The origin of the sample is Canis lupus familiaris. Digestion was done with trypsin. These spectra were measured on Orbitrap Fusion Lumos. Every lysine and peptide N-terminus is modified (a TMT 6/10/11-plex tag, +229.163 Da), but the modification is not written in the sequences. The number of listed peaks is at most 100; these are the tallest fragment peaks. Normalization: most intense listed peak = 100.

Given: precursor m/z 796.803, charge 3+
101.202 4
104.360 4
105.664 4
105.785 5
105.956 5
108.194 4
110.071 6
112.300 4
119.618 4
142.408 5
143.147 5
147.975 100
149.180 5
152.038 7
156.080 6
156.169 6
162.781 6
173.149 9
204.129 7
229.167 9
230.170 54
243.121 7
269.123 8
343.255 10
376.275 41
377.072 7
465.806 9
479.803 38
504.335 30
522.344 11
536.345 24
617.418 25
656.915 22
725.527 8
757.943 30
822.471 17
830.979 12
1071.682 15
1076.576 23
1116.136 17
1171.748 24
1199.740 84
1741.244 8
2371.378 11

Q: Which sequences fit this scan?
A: LKEELQLSDEQLQK
Certainty: high, 99%
Alternative assignments: nothing close

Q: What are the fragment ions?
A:
m/z 376.275: y(1) +K
m/z 504.335: y(2) +Q
m/z 617.418: y(3) +L
m/z 1076.576: y(7)
m/z 343.255: b(1) +L
m/z 479.803: b(4)²⁺ +KEE
m/z 1071.682: b(5) +L
m/z 536.345: b(5)²⁺
m/z 1199.740: b(6) +Q
m/z 656.915: b(7)²⁺ +L
m/z 757.943: b(9)²⁺ +SD
m/z 822.471: b(10)²⁺ +E
m/z 1171.748: a(6)
m/z 230.170: cleaved tag

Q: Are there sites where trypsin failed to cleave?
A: 1, on the C-terminal side of K2.

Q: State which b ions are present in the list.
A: b1, b4, b5, b6, b7, b9 and b10.